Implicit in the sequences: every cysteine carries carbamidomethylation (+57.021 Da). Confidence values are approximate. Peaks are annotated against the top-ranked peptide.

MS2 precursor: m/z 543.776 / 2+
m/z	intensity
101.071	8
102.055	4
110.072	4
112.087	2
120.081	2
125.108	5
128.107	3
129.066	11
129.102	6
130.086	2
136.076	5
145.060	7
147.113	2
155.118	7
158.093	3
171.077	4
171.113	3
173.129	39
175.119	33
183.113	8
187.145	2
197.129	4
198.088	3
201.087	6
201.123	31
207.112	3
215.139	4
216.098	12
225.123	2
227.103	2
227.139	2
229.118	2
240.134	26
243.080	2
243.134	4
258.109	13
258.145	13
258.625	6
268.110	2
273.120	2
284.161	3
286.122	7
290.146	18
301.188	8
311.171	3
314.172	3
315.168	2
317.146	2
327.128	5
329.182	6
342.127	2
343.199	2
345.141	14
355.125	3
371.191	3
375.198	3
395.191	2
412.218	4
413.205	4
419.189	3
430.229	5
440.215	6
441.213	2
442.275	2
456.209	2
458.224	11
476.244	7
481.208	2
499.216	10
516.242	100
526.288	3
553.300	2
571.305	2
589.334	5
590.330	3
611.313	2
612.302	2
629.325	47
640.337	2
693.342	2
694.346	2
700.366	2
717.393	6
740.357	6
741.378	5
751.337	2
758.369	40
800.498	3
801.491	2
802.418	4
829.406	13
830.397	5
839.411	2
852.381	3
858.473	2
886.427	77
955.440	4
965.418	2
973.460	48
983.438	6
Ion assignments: 175.119 y1+ +R | 290.146 y2+ +D | 419.189 y3+ +E | 516.242 y4+ +P | 629.325 y5+ +L | 315.168 y5++ | 758.369 y6+ +E | 829.406 y7+ +A | 886.427 y8+ +G | 973.460 y9+ +S | 201.123 b2+ +LS | 258.145 b3+ +G | 329.182 b4+ +A | 458.224 b5+ +E | 571.305 b6+ +L | 158.093 y1-NH3+ | 273.120 y2-NH3+ | 499.216 y4-NH3+ | 611.313 y5-H2O+ | 612.302 y5-NH3+ | 740.357 y6-H2O+ | 955.440 y9-H2O+ | 183.113 b2-H2O+ | 240.134 b3-H2O+ | 311.171 b4-H2O+ | 440.215 b5-H2O+ | 553.300 b6-H2O+ | 173.129 a2+ | 301.188 a4+ | 430.229 a5+ | 101.071 int GA-CO | 129.066 int GA | 145.060 int SG | 198.088 int SGA-H2O | 201.087 int AE | 215.139 int EL-CO | 216.098 int SGA | 225.123 int EL-H2O | 227.103 int PE | 243.134 int EL | 258.109 int GAE | 314.172 int AEL | 342.127 int PED | 345.141 int SGAE | 371.191 int GAEL | 102.055 E immonium | 112.087 R-NH3 immonium
Plausible peptides:
#1 LSGAELPEDR [near certain, 99%]
Modified residues: none
Calculated mass: 1085.5353 Da
Share of listed intensity explained: 80%
Bonds covered: 9 of 9
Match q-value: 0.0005
Source protein: oligopeptidase A (C7S16_1352, A0AAW9D1B6)
Species: Burkholderia thailandensis

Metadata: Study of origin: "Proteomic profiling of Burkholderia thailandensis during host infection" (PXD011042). Species in the dataset: Homo sapiens and Burkholderia thailandensis. The study applies BONCAT labelling (azidonorleucine incorporated through an engineered methionyl-tRNA synthetase, then biotin click chemistry and streptavidin enrichment) to Burkholderia thailandensis. It profiles the bacterial proteome during infection of A549 human lung epithelial cells and compares it with bacterial monoculture in LB. Input lysates and enriched eluates were analysed, with three biological replicates per condition for the quantitative comparison. The enzyme used for digestion was trypsin. These spectra were measured on Q Exactive.